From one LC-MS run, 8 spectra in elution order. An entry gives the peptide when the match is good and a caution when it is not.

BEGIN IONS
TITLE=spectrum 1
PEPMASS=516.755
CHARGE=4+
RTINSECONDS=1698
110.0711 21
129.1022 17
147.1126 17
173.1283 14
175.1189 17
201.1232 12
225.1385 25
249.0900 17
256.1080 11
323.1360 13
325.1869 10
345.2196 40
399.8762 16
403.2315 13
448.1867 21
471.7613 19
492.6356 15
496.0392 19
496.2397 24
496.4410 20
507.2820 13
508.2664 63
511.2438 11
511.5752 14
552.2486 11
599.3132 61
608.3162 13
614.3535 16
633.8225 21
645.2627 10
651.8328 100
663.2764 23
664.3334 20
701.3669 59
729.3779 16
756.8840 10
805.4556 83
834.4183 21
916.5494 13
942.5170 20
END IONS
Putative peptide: M(+15.99)TAQSQVSW(+15.99)AHPEYIKR
Confidence in the match: 90%
Calculated monoisotopic mass: 2062.9895 Da; Bond coverage: 9 of 16; Measured neutral mass: 2062.991 Da; Stretches of unproven order: M1-T2, A3-Q4, S5-Q6, P12-K16
Annotated peaks: 651.83 -> y10++, 805.46 -> y6+, 599.31 -> y9-H2O++, 701.37 -> y11++, 663.28 -> b6+, 448.19 -> b4+, 110.07 -> immonium H, 942.52 -> y7+, 471.76 -> y7++, 175.12 -> y1+, 249.09 -> b2+, 608.32 -> y9++, 403.23 -> y6++, 507.28 -> y8++, 756.88 -> y12-NH3++, 645.26 -> b6-H2O+

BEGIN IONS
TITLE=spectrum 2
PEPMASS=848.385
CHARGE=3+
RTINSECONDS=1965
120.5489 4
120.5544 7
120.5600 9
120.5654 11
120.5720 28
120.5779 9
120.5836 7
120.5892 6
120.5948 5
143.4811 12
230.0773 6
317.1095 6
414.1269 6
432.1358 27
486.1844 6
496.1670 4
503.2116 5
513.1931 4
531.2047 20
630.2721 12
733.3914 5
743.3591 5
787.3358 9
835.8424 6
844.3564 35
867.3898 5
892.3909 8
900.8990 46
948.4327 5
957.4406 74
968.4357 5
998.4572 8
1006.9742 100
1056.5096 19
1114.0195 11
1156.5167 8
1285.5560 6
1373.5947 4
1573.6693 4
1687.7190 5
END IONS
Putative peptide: DSNDVVILNSNSESTTGEENKM(+31.99)K
Confidence in the match: 85%
Calculated monoisotopic mass: 2542.1341 Da; Bond coverage: 11 of 22; Measured neutral mass: 2542.133 Da; Stretches of unproven order: D1-N3, S10-S12, S14-T15, G17-K23
Annotated peaks: 1006.97 -> y18++, 957.44 -> y17++, 900.90 -> y16++, 844.36 -> y15++, 432.14 -> b4+, 531.20 -> b5+, 1056.51 -> y19++, 630.27 -> b6+, 1114.02 -> y20++, 787.34 -> y14++, 892.39 -> y16-NH3++, 1156.52 -> y10+, 998.46 -> y18-NH3++, 317.11 -> b3+, 835.84 -> y15-NH3++, 414.13 -> b4-H2O+, 1285.56 -> y11+, 230.08 -> internal ND, 1687.72 -> y15+, 503.21 -> a5+, 867.39 -> y7+, 948.43 -> y17-H2O++, 743.36 -> b7+, 968.44 -> y8+, 1573.67 -> y14+, 513.19 -> b5-H2O+

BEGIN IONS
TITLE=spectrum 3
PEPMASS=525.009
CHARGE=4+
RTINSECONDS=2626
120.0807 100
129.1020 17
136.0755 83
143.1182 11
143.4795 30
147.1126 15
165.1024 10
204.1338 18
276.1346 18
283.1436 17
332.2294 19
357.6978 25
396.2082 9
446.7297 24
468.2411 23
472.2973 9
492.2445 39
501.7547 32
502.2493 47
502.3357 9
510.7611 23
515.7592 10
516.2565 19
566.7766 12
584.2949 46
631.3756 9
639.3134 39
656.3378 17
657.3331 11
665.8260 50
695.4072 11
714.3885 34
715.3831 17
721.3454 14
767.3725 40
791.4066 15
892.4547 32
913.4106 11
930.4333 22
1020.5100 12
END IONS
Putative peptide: KYEAFQYFQTC(+57.02)EAVK(+57.02)K
Confidence in the match: 65%
Also possible: KYEAFQYFQTC(+57.02)EAVKK(+57.02) (10%)
The peaks do not settle the modification site.
Measured neutral mass: 2096.007 Da
Annotated peaks for the first candidate: 120.08 -> immonium F, 136.08 -> immonium Y, 665.83 -> y10++, 502.25 -> y8-NH3++, 584.29 -> y9++, 767.37 -> b6+, 639.31 -> b5+, 492.24 -> b4+, 501.75 -> y8-H2O++, 892.45 -> y7+, 446.73 -> y7++, 510.76 -> y8++, 930.43 -> b7+, 332.23 -> y2+, 276.13 -> internal FQ, 129.10 -> y1-H2O+, 147.11 -> y1+, 791.41 -> y6+, 721.35 -> y11-NH3++, 1020.51 -> y8+, 913.41 -> b7-NH3+, 396.21 -> y6++, 631.38 -> y5+, 502.34 -> y4+

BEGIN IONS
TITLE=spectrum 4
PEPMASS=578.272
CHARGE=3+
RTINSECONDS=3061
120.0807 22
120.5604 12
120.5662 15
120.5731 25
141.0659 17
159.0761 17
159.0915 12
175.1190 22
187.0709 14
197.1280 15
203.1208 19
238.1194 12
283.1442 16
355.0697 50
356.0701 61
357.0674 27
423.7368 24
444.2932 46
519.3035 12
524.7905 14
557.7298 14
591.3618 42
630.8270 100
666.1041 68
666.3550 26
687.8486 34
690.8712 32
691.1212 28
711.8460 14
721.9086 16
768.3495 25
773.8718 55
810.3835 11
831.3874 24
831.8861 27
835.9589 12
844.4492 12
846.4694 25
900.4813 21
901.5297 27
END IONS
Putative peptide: ADD(+57.02)NPDRDWFGVIR
Confidence in the match: 75%
Measured neutral mass: 1731.794 Da
Annotated peaks: 630.83 -> y10++, 773.87 -> y12++, 444.29 -> y4+, 591.36 -> y5+, 687.85 -> y11++, 831.89 -> y13++ M+1, 831.39 -> y13++, 120.08 -> immonium F, 175.12 -> y1+, 159.08 -> a2+, 524.79 -> y8++, 187.07 -> b2+, 159.09 -> immonium W

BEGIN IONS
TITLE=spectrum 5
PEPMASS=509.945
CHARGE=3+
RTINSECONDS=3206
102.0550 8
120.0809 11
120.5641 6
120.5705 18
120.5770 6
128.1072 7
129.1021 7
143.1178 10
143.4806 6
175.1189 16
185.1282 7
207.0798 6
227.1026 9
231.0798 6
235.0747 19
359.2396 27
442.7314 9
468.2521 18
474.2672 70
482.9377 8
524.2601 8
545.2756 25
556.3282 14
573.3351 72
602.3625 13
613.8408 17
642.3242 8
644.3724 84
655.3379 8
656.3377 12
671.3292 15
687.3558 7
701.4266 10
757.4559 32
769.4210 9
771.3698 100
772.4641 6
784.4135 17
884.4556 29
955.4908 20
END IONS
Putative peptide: KLMD(+57.02)PELAVDALR
Confidence in the match: 40%
Also possible: KLM(+57.02)DPELAVDALR (15%); K(+57.02)LMDPELAVDALR (10%)
The peaks do not settle the modification site.
Measured neutral mass: 1526.813 Da
Annotated peaks for the first candidate: 771.37 -> b6+, 644.37 -> y6+, 573.34 -> y5+, 474.27 -> y4+, 757.46 -> y7+, 884.46 -> b7+, 359.24 -> y3+, 545.28 -> b4+, 955.49 -> b8+, 175.12 -> y1+, 442.73 -> b7++, 227.10 -> internal PE, 642.32 -> b5+, 102.06 -> immonium E, 185.13 -> internal LA

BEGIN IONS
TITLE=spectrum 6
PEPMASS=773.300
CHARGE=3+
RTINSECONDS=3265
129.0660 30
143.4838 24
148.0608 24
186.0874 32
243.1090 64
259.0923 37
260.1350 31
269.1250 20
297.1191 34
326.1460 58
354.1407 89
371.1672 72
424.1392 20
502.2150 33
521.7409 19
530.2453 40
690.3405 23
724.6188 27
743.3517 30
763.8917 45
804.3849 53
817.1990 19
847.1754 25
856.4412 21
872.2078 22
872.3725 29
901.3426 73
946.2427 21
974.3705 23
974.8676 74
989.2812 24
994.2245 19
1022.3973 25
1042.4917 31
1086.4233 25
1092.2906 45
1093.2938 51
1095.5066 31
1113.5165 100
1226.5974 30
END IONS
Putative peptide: GAGGQPTTSDLGAIVEEEEM(+15.99)EE and an iron(III) ion in place of three protons (+52.911 Da), position not fixed by the fragments
Confidence in the match: 40%
Measured neutral mass: 2316.878 Da
Annotated peaks: 1113.52 -> b13+, 354.14 -> b5-NH3+, 371.17 -> b5+, 243.11 -> b4+, 1093.29 -> y8+ M+1, 1092.29 -> y8+, 259.09 -> y2-H2O+, 502.22 -> internal PTTSD, 186.09 -> b3+, 1095.51 -> b13-H2O+, 1226.60 -> b14+, 129.07 -> b2+, 872.37 -> b10+, 148.06 -> y1+, 424.14 -> y3+

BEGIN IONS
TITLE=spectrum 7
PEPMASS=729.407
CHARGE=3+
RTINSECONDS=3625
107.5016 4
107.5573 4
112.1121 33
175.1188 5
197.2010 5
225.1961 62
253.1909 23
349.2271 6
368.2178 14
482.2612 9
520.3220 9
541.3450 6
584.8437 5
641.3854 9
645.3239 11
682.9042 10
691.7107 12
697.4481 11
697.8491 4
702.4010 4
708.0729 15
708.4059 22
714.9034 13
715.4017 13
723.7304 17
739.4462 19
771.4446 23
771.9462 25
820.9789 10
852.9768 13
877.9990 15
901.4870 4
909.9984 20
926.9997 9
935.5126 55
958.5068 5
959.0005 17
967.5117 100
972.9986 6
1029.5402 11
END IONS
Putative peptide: (+26.02)-ILDNYLM(+15.99)LEVKDRPVIGR
Confidence in the match: 85%
Calculated monoisotopic mass: 2185.1929 Da; Bond coverage: 11 of 17; Measured neutral mass: 2185.199 Da; Stretches of unproven order: I1-L2, V10-D12, P14-G17
Annotated peaks: 967.51 -> y16++, 225.20 -> a2+, 935.51 -> y16-CH4SO++, 112.11 -> a1+, 771.95 -> y13++ M+1, 253.19 -> b2+, 771.44 -> y13++, 708.41 -> precursor-CH4SO+++ M+1, 910.00 -> y15++, 739.45 -> y13-CH4SO++, 723.73 -> precursor-NH3+++, 959.00 -> y16-NH3++, 708.07 -> precursor-CH4SO+++, 878.00 -> y15-CH4SO++, 368.22 -> b3+, 715.40 -> y12++ M+1, 852.98 -> y14++, 714.90 -> y12++, 697.45 -> y6+, 645.32 -> b5+, 820.98 -> y14-CH4SO++, 682.90 -> y12-CH4SO++, 482.26 -> b4+, 641.39 -> y11++, 520.32 -> y9++, 541.35 -> y5+, 349.23 -> y6++, 584.84 -> y10++, 958.51 -> y16-H2O++, 175.12 -> y1+, 901.49 -> y15-NH3++

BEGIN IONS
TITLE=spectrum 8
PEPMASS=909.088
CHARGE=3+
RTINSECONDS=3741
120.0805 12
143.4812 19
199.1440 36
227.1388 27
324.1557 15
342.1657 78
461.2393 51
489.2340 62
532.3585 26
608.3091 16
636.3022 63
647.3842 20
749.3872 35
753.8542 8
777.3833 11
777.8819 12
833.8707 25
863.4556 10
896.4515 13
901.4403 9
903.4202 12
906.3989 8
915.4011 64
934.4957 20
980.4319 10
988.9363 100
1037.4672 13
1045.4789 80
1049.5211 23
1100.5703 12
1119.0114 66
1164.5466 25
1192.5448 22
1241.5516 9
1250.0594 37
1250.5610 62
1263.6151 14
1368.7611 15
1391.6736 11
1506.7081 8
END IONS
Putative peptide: (+26.02)-ISDFFLFYC(+57.02)DQVDDATDDTRKK
Confidence in the match: 90%
Calculated monoisotopic mass: 2724.2377 Da; Bond coverage: 16 of 21; Measured neutral mass: 2724.242 Da; Stretches of unproven order: I1-S2, T16-D17, T19-K22
Annotated peaks: 988.94 -> y16++, 1045.48 -> y17++, 342.17 -> b3+, 1119.01 -> y18++, 915.40 -> y15++, 636.30 -> b5+, 1250.56 -> y20++ M+1, 489.23 -> b4+, 461.24 -> a4+, 1250.06 -> y20++, 199.14 -> a2+, 749.39 -> b6+, 227.14 -> b2+, 532.36 -> y4+, 833.87 -> y14++, 1164.55 -> y10+, 1049.52 -> y9+, 1192.54 -> y19++, 934.50 -> y8+, 647.38 -> y5+, 608.31 -> a5+, 324.16 -> b3-H2O+, 1263.62 -> y11+, 896.45 -> b7+, 120.08 -> immonium F, 1391.67 -> y12+, 863.46 -> y7+, 1241.55 -> y20-NH3++, 753.85 -> y13++, 1506.71 -> y13+, 906.40 -> y15-H2O++

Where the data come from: Sample organism: Caenorhabditis elegans. Recorded for this sample: treatment: BS3 cross-linking; dose: 0.5 mM BS3; extract: in-gel trypsin digest of cross-linked bands. Digest: trypsin. The mass spectrometer used for acquisition was Orbitrap Ascend.